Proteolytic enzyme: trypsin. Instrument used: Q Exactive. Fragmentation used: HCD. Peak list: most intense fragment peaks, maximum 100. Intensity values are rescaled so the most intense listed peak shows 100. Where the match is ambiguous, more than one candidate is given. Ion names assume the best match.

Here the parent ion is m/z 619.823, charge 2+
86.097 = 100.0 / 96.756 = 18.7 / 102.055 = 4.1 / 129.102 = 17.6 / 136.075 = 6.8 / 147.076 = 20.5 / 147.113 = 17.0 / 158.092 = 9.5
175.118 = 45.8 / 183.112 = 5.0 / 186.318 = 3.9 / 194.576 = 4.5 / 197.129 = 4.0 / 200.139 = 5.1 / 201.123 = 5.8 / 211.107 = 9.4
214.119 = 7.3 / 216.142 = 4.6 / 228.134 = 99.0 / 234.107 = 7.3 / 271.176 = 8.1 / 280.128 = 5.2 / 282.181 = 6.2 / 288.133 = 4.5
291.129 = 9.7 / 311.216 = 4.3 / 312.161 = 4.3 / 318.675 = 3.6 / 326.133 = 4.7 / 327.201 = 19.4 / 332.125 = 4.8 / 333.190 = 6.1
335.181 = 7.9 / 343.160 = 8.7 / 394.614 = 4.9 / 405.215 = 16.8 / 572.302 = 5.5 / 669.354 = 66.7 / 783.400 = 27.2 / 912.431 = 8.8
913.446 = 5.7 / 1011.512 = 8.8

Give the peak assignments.
immonium L/I at 86.097, immonium E at 102.055, y1-H2O at 129.102, y1 at 147.113, a2 at 200.139, b2-NH3 at 211.107, int(NV) at 214.119, b2 at 228.134, b3 at 327.201, y6++ at 335.181, int(NVE) at 343.160, y5 at 572.302, y6 at 669.354, y7 at 783.400, y8 at 912.431, y9 at 1011.512

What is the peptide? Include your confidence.
- LNVENPPDNVK [99%]